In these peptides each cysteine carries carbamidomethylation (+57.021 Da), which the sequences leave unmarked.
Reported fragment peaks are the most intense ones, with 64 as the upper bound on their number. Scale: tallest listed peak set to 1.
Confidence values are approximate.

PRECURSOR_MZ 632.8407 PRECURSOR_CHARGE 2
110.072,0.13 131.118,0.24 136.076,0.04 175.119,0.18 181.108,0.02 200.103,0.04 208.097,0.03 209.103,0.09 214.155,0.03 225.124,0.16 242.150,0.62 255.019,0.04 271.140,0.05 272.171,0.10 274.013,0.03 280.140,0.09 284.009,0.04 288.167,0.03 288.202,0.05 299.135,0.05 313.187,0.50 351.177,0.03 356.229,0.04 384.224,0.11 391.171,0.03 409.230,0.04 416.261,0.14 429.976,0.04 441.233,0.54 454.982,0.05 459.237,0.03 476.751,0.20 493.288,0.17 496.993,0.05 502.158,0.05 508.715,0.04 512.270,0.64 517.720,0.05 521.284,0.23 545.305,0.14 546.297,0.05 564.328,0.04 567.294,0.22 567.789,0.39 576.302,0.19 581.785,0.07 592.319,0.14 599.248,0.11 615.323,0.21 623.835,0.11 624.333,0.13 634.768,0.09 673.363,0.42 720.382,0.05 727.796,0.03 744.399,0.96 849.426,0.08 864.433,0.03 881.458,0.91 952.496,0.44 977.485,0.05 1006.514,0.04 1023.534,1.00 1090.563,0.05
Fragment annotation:
175.119: y1
288.202: y2
416.261: y3
545.305: y4
673.363: y5
744.399: y6
881.458: y7
441.233: y7++
952.496: y8
476.751: y8++
1023.534: y9
512.270: y9++
576.302: y10++
242.150: b2
313.187: b3
384.224: b4
521.284: b5
592.319: b6
720.382: b7
849.426: b8
977.485: b9
1090.563: b10
864.433: y7-NH3
1006.514: y9-NH3
567.294: y10-H2O++
567.789: y10-NH3++
225.124: b2-NH3
214.155: a2
356.229: a4
493.288: a5
564.328: a6
623.835: prec-H2O++
624.333: prec-NH3++
181.108: int AH-CO
200.103: int QA
209.103: int AH
271.140: int QAA
280.140: int AAH
351.177: int AAHA
110.072: immonium H
Best hit: LQAAHAQEQIR (very strong)
Modified residues: none
Monoisotopic mass: 1263.6684 Da
Share of listed intensity explained: 86%
Protein match: Alpha-S1-casein (CSN1S1, P47710)
Position in protein: 114-124
Precursor neutral mass: 1263.667 Da
Order taken from the database: none

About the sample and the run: Source species: Homo sapiens. Dissociation method: HCD.